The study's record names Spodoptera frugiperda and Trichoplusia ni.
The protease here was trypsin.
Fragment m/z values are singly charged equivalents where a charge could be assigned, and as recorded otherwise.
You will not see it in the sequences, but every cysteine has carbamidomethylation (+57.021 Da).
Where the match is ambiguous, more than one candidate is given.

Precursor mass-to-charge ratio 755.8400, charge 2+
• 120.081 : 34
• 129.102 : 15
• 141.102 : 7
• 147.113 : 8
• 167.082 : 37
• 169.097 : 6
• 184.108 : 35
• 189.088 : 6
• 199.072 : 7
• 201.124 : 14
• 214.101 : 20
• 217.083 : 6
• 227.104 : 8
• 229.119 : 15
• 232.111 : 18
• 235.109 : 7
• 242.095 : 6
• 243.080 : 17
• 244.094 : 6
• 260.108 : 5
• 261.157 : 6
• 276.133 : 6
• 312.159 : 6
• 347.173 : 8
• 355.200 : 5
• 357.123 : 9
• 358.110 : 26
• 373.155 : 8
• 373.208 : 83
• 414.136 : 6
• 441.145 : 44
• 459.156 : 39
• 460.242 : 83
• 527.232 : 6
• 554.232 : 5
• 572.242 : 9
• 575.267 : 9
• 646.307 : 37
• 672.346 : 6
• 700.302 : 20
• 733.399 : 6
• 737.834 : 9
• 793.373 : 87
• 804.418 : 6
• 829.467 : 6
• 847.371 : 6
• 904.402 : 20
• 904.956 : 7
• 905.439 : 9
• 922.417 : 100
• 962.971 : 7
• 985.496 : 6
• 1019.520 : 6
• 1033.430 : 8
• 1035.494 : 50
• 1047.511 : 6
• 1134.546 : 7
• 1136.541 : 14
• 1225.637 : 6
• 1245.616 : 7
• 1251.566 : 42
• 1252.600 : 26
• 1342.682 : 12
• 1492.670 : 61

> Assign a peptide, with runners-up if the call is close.
#1 QMDTLEFADSPEK - secure, 99%

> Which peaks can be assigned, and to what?
120.08 F immonium, 129.10 y1-H2O, 147.11 y1, 189.09 internal DT-CO, 199.07 internal DT-H2O, 217.08 internal DT, 227.10 internal PE, 232.11 a2, 242.10 b2-H2O, 243.08 b2-NH3, 260.11 b2, 355.20 y3-H2O, 357.12 b3-H2O, 358.11 b3-NH3, 373.21 y3, 459.16 b4-NH3, 460.24 y4, 572.24 b5-NH3, 575.27 y5, 646.31 y6, 700.30 b6-H2O, 793.37 y7, 847.37 b7-H2O, 904.40 y8-H2O, 922.42 y8, 1033.43 b9-H2O, 1035.49 y9, 1136.54 y10, 1251.57 y11

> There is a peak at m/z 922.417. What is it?
m/z 922.417 is y8: the last 8 residues (EFADSPEK), charge 1+.